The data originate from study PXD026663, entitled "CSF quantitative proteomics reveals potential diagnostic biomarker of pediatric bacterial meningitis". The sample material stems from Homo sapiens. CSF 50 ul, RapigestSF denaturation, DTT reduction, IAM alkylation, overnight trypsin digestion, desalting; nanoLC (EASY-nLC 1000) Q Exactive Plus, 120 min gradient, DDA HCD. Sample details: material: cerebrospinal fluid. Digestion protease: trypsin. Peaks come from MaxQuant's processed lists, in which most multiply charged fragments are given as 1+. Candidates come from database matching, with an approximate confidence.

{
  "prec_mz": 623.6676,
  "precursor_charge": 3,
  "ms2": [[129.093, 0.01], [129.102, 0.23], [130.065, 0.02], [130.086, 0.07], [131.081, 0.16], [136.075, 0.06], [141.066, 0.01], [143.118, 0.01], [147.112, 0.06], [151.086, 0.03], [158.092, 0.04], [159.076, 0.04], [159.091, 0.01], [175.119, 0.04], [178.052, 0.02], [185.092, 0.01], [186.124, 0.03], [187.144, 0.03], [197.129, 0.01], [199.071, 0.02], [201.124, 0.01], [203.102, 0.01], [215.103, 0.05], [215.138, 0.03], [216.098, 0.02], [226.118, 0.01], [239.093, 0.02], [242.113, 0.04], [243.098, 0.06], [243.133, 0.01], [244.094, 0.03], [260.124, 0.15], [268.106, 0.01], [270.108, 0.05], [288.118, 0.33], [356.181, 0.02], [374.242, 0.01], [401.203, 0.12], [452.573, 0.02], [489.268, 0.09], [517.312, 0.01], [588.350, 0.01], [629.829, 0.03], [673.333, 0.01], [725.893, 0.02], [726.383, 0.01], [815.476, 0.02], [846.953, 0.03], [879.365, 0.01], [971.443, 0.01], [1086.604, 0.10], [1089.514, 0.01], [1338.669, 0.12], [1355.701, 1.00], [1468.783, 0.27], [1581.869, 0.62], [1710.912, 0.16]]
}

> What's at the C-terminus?
Arginine, R.

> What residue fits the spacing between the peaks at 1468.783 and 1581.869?
Spacing 113.086 -> leucine or isoleucine (L/I), residue mass 113.084.

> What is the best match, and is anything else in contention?
[Carbamidomethyl]-TELLPGDRDNLAIQTR
Conf.: 90%
Lower-ranked matches: nothing close

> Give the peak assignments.
131.081 a1
158.092 y1-NH3
159.076 b1
175.119 y1
215.138 int(EL-CO)
243.133 int(EL)
260.124 a2
270.108 b2-H2O
288.118 b2
401.203 b3
517.312 y4
588.350 y5
629.829 y11++
725.893 y13-H2O++
726.383 y13-NH3++
815.476 y7
846.953 y15-H2O++
1086.604 y9
1338.669 y12-NH3
1355.701 y12
1468.783 y13
1581.869 y14
1710.912 y15

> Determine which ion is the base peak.
m/z 1355.701 is due to y12, that is, the last 12 residues (PGDRDNLAIQTR), charge 1+.

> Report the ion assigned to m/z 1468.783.
At m/z 1468.783 the ion is y13, which denotes the last 13 residues (LPGDRDNLAIQTR), charge 1+.

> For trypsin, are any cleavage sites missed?
n = 1; after R8.

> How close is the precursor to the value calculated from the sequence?
The calculated m/z comes out at 623.6657, for an error of +3.1 ppm.